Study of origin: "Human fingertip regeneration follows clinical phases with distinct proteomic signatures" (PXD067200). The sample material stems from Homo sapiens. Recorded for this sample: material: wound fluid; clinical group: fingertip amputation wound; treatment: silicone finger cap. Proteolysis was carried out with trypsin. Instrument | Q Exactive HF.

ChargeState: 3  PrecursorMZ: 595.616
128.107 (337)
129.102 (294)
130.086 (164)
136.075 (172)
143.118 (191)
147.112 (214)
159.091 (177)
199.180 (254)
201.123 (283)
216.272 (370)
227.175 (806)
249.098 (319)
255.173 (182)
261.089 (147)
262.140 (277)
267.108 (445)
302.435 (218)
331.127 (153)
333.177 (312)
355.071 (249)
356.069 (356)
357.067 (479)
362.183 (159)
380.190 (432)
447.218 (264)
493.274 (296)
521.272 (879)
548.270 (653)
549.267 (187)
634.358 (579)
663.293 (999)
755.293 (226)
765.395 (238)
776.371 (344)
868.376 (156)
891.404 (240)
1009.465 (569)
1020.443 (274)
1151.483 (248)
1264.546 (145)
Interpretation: (+42.01)-VIEHIMEDLDTNADK 85%
Modified residues: acetylation on the N-terminus | Molecular formula: C75H121N19O29S | Calculated mass: 1783.8298 Da | Bonds covered: 12 of 14 | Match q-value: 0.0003 | Protein: Protein S100-A9 (S100A9, P06702) | Precursor neutral mass: 1783.826 Da
Fragment ions:
128.107 (337) ?
129.102 (294) y1-H2O
130.086 (164) y1-NH3
136.075 (172) ?
143.118 (191) ?
147.112 (214) y1
159.091 (177) ?
199.180 (254) ?
201.123 (283) ?
216.272 (370) ?
227.175 (806) a2
249.098 (319) int(EH-H2O)
255.173 (182) b2
261.089 (147) int(ME)
262.140 (277) y2
267.108 (445) int(EH)
302.435 (218) ?
331.127 (153) int(DTN)
333.177 (312) y3
355.071 (249) ?
356.069 (356) ?
357.067 (479) ?
362.183 (159) int(IEH-H2O)
380.190 (432) int(IEH)
447.218 (264) y4
493.274 (296) a4
521.272 (879) b4
548.270 (653) y5
549.267 (187) ?
634.358 (579) b5
663.293 (999) y6
755.293 (226) ?
765.395 (238) b6
776.371 (344) y7
868.376 (156) ?
891.404 (240) y8
1009.465 (569) b8
1020.443 (274) y9
1151.483 (248) y10
1264.546 (145) ?